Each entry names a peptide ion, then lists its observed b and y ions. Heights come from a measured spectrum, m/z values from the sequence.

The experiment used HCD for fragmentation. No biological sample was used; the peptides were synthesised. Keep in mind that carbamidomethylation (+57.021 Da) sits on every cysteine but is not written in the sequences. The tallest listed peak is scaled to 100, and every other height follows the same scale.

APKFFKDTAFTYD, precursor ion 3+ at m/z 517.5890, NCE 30
134.04	100	y1+
169.10	12	b2+
297.11	42	y2+
297.19	13	b3+
398.16	2	y3+
417.73	2	b7++
444.26	12	b4+
468.25	7	b8++
503.77	14	b9++
577.31	21	b10++
591.33	19	b5+
627.83	30	b11++
691.83	2	y11++
709.36	5	b12++
719.42	3	b6+
834.45	4	b7+
935.50	6	b8+
1006.54	6	b9+
1153.60	5	b10+
1254.65	3	b11+

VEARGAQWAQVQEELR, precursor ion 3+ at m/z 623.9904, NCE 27
175.12	11	y1+
229.12	10	b2+
288.20	15	y2+
337.68	6	y5++
356.69	7	b7++
387.21	9	y6++
417.25	14	y3+
449.73	37	b8++
451.24	6	y7++
456.26	3	b4+
485.25	44	b9++
486.76	3	y8++
546.29	38	y4+
549.28	33	b10++
579.80	3	y9++
584.32	9	b6+
598.81	12	b11++
662.84	2	b12++
674.35	100	y5+
712.37	70	b7+
727.36	2	b13++
773.42	83	y6+
821.43	13	y14++
885.95	7	y15++
898.45	28	b8+
901.47	83	y7+
969.49	35	b9+
972.51	22	y8+
1097.55	23	b10+
1158.59	5	y9+
1196.62	6	b11+

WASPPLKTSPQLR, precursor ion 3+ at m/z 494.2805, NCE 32
175.12	4	y1+
257.16	4	y4++
258.12	10	b2+
345.16	4	b3+
415.25	5	y7++
416.26	2	y3+
471.79	1	y8++
513.31	20	y4+
520.32	20	y9++
568.84	100	y10++
600.35	19	y5+
612.36	22	y11++
647.88	18	y12++
701.39	45	y6+
829.49	16	y7+
942.57	7	y8+
1039.63	22	y9+

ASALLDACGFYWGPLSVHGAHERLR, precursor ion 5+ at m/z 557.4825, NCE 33
159.08	7	b2+
175.12	7	y1+
230.11	4	b3+
280.16	2	y7+++
288.20	2	y2+
325.85	3	y8+++
343.20	9	b4+
387.88	2	y10+++
391.23	1	y6++
419.74	7	y7++
425.57	1	y11+++
444.30	3	y3+
456.28	4	b5+
457.92	20	y12+++
476.93	18	y13+++
488.27	18	y8++
537.80	12	y9++
538.96	4	y14+++
571.31	5	b6+
581.32	48	y10++
637.86	25	y11++
642.35	2	b7+
686.38	40	y12++
714.89	100	y13++
807.93	30	y14++
838.46	3	y7+
859.40	3	b9+
889.47	9	y15++
991.51	4	y17++
1006.47	1	b10+

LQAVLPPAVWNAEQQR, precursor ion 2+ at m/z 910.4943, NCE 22
242.15	8	b2+
313.19	8	b3+
412.26	23	b4+
525.34	38	b5+
622.39	2	b6+
648.33	54	y11++
704.87	7	y12++
745.36	2	y6+
754.40	1	y13++
789.92	2	y14++
889.55	3	b9+
931.44	4	y7+
1030.51	1	y8+
1198.60	5	y10+
1295.65	100	y11+
1408.73	13	y12+
1507.80	2	y13+
1578.84	3	y14+

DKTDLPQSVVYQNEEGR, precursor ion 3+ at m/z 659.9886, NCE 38
173.09	8	b3++
175.12	20	y1+
181.10	12	y3++
232.14	33	y2+
244.13	12	b2+
335.67	2	b6++
345.18	2	b3+
361.18	16	y3+
399.70	2	b7++
443.22	7	b8++
448.20	3	y7++
460.20	14	b4+
490.23	24	y4+
573.29	52	b5+
604.27	49	y5+
670.34	7	b6+
732.33	38	y6+
798.40	8	b7+
885.43	15	b8+
895.39	100	y7+
984.50	11	b9+
994.46	62	y8+
1083.57	2	b10+
1093.53	12	y9+
1180.56	14	y10+

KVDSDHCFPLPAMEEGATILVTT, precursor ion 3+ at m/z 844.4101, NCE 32
120.07	33	y1+
221.11	100	y2+
343.20	10	b3+
421.68	8	b7++
495.21	22	b8++
543.74	20	b9++
545.26	6	b5+
600.28	43	b10++
648.81	12	b11++
684.32	31	b12++
749.84	22	b13++
814.37	33	b14++
842.35	8	b7+
878.89	27	b15++
907.40	22	b16++
942.92	33	b17++
989.41	24	b8+
993.44	51	b18++
1049.98	27	b19++
1106.52	20	b20++
1199.55	33	b10+